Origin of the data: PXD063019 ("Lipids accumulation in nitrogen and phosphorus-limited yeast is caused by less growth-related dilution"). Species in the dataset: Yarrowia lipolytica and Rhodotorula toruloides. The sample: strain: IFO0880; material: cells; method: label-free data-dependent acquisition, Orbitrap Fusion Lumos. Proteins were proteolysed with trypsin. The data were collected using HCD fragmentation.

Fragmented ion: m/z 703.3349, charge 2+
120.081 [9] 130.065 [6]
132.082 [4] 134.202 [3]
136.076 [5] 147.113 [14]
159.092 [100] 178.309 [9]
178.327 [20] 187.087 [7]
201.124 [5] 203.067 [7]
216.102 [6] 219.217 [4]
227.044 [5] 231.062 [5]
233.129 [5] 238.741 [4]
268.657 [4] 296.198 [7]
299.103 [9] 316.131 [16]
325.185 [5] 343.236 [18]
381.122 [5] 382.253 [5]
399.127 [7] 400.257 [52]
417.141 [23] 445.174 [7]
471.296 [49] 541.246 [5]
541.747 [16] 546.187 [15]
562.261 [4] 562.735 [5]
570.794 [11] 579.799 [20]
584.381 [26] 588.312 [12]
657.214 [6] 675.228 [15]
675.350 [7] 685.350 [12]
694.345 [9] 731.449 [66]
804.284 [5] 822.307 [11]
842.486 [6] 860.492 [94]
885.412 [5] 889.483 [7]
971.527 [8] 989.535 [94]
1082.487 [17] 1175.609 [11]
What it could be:
  DDWEEFIAGPVK	99%
Precursor mass error: -0.6 ppm; Intensity explained: 74%; Bonds covered: 9 of 11; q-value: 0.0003; Source protein: Origin recognition complex subunit 1 (FGENESH: predicted gene_7.104, A0A0K3CFZ7); Measured neutral mass: 1404.655 Da; Order taken from the database: P10-V11
Peak labels:
120.081 [9](Imm-F) 130.065 [6](?)
132.082 [4](?) 134.202 [3](?)
136.076 [5](?) 147.113 [14](y1)
159.092 [100](Imm-W) 178.309 [9](?)
178.327 [20](?) 187.087 [7](?)
201.124 [5](?) 203.067 [7](a2)
216.102 [6](?) 219.217 [4](?)
227.044 [5](?) 231.062 [5](b2)
233.129 [5](?) 238.741 [4](?)
268.657 [4](?) 296.198 [7](?)
299.103 [9](?) 316.131 [16](internal-WE)
325.185 [5](?) 343.236 [18](y3)
381.122 [5](?) 382.253 [5](?)
399.127 [7](?) 400.257 [52](y4)
417.141 [23](b3) 445.174 [7](internal-WEE)
471.296 [49](y5) 541.246 [5](?)
541.747 [16](?) 546.187 [15](b4)
562.261 [4](?) 562.735 [5](?)
570.794 [11](?) 579.799 [20](y10-NH3++)
584.381 [26](y6) 588.312 [12](y10++)
657.214 [6](b5-H2O) 675.228 [15](b5)
675.350 [7](?) 685.350 [12](?)
694.345 [9](?) 731.449 [66](y7)
804.284 [5](b6-H2O) 822.307 [11](?)
842.486 [6](y8-H2O) 860.492 [94](y8)
885.412 [5](?) 889.483 [7](?)
971.527 [8](y9-H2O) 989.535 [94](y9)
1082.487 [17](?) 1175.609 [11](y10)